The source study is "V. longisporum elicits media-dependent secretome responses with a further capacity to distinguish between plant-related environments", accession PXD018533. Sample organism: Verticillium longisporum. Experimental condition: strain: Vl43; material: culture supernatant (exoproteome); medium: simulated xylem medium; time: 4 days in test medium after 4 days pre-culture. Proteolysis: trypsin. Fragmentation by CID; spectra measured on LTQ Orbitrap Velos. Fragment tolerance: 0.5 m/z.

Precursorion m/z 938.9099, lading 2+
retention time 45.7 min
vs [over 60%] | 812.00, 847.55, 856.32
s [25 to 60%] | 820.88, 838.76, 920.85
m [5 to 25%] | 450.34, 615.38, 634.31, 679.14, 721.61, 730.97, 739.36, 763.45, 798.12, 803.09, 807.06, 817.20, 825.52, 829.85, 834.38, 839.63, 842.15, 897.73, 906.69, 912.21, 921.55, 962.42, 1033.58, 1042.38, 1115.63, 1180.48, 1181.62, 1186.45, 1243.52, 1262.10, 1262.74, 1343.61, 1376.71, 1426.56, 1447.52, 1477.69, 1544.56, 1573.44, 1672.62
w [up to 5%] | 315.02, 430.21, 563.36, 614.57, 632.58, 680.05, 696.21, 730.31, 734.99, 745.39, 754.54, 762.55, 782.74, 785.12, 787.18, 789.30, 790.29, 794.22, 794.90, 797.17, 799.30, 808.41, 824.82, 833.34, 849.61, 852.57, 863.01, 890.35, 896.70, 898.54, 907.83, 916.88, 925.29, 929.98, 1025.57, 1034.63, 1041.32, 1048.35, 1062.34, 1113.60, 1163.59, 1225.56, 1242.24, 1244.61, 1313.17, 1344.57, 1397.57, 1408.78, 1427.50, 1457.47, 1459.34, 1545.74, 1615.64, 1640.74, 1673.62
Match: NEADGFGAYHTVNTYAF (99%)
Theoretical neutral mass: 1875.8064 Da
Mass error: -0.6 ppm
Intensity explained: 44%
Backbone bonds with an ion: 11 of 16
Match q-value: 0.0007
Protein: Carboxylic ester hydrolase (BN1708_010255, A0A0G4KPQ8)
Protein's organism: Verticillium longisporum
Observed mass: 1875.805 Da
Cleavage: one end was not made by the enzyme
Residues the ladder does not order: N1-D4, G5-F6, G7-A8
Explained peaks:
615.38,y5
1115.63,y9
1243.52,y11
1447.52,y13
430.21,b4
634.31,b6
762.55,b8
925.29,b9
1062.34,b10
1163.59,b11
1262.74,b12
1376.71,b13
1477.69,b14
1640.74,b15
820.88,b15^2
856.32,b16^2
1225.56,y11-H2O
745.39,b8-NH3
812.00,b15-H2O^2
847.55,b16-H2O^2